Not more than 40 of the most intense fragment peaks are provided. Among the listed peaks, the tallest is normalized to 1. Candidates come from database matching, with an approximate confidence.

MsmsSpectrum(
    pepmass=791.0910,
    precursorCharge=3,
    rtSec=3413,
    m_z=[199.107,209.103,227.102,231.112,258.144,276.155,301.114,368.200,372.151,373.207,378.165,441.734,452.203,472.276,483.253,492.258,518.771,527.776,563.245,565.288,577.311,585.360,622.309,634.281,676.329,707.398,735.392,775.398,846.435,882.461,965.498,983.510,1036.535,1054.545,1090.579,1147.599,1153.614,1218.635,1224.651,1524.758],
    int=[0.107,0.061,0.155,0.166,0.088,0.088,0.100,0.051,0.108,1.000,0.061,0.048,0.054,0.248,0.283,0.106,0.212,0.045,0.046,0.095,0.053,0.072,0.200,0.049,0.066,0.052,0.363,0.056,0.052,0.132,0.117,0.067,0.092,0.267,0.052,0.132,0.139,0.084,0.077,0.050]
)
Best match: HAGWLGLFTAVAGGADYVLVPEK [90%]
Modified residues: none | Chemical formula: C112H167N27O30 | Calculated mass: 2370.2372 Da | Share of listed intensity explained: 90% | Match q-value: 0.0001 | Protein match: 6-phosphofructokinase 1 (Phosphofructokinase 1)(Phosphohexokinase 1) (ATP-PFK) (COPRO5265_0860, B5Y8V1) | Location: 176-198 | Order taken from the database: H1-A2, G3-W4, G14-D16, Y17-V18, E22-K23
Identified fragments: y2 (276.16), y3 (373.21), y4 (472.28), y5 (585.36), y10 (1090.58), y11 (1147.60), y12 (1218.64), b2 (209.10), b4 (452.20), b5 (565.29), b6 (622.31), b7 (735.39), b7++ (368.20), b8 (882.46), b8++ (441.73), b9 (983.51), b9++ (492.26), b10 (1054.55), b10++ (527.78), b11 (1153.61), b11++ (577.31), b12 (1224.65), b16 (1524.76), y2-H2O (258.14), b9-H2O (965.50), b9-H2O++ (483.25), b10-H2O (1036.54), b10-H2O++ (518.77), a7 (707.40), int. PE-CO (199.11), int. PE (227.10), int. GGAD (301.11), int. DYV (378.17)

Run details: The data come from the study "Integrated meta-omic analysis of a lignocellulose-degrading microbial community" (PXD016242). Sample conditions: organism: SEM1b microbial consortium (Ruminiclostridium thermocellum, Coprothermobacter proteolyticus, Methanothermobacter thermautotrophicus and others); material: cells from culture; medium: spruce cellulose medium; time: 13 h. The proteins were cleaved with trypsin. Acquisition: HCD on Q Exactive.